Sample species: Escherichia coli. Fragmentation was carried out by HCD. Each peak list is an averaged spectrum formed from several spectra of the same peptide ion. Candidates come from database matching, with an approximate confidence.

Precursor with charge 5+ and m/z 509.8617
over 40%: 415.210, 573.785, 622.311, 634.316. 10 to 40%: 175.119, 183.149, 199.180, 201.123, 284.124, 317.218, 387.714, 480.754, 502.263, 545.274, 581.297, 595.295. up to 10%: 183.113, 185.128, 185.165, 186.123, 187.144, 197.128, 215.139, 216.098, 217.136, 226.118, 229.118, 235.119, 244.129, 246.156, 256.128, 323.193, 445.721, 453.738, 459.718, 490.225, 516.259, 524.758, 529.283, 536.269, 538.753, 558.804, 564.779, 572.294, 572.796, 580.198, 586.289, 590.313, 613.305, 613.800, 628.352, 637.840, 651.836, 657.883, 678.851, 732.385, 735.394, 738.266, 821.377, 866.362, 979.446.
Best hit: ASPHDDDKPILLPGEWEVNTRR
Reliability: firm
Close rivals: none close
Mods: none; Formula: C111H173N33O36; Share of listed intensity explained: 62%; From protein: Hydroxycarboxylate dehydrogenase B (hcxB, P30178); Order not shown by the fragments: A1-P3, H4-D7, P9-I10, V18-R21
Fragment assignments: y1 at 175.119, internal EV-CO at 201.123, internal NT at 216.098, internal EV at 229.118, internal PH at 235.119, internal DK at 244.129, b3 at 256.128, internal PGE at 284.124, y5²⁺ at 323.193, y6²⁺ at 387.714, y10³⁺ at 415.210, y7²⁺ at 480.754, y8-H2O²⁺ at 536.269, b10²⁺ at 538.753, y8²⁺ at 545.274, y9-H2O²⁺ at 564.779, y9²⁺ at 573.785, internal PHDDD at 580.198, b11-H2O²⁺ at 586.289, b11²⁺ at 595.295, y10-H2O²⁺ at 613.305, y10-NH3²⁺ at 613.800, y10²⁺ at 622.311, y5-NH3 at 628.352, b12²⁺ at 651.836, y11²⁺ at 678.851, y12²⁺ at 735.394, b7 at 738.266, b8 at 866.362